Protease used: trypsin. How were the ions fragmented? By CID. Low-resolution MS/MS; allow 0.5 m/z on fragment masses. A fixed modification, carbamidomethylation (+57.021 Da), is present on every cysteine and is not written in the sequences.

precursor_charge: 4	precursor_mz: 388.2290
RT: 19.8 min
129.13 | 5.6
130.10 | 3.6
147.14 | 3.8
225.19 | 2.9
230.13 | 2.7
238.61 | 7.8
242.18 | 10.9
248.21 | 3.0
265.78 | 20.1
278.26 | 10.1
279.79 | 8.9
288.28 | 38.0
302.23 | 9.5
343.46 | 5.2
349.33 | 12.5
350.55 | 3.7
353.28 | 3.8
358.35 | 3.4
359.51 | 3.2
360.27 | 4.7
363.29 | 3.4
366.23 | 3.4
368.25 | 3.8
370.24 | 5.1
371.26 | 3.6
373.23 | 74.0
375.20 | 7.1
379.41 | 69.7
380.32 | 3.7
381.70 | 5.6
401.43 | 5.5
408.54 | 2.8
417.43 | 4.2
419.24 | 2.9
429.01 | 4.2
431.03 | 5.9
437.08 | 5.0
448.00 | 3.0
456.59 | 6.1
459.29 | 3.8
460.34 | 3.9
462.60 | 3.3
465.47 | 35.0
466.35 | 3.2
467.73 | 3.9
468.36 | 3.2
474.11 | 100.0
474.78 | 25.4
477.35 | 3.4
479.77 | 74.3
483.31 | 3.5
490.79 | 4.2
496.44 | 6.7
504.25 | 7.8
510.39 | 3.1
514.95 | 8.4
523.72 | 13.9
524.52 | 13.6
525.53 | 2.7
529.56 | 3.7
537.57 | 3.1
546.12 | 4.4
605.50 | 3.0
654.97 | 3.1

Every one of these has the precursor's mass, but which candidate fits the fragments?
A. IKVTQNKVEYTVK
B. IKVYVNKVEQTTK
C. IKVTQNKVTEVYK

(B)
For the b and y ions, the match counts are 12 for A, 21 for B and 11 for C.

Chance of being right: 99%
Assignments:
474.11 y8 2+
479.77 y12 3+
465.47 y8-H2O 2+
523.72 y9 2+
349.33 y3
242.18 b2
302.23 b5 2+
514.95 y9-H2O 2+
504.25 b4
147.14 y1
477.35 y4
248.21 y2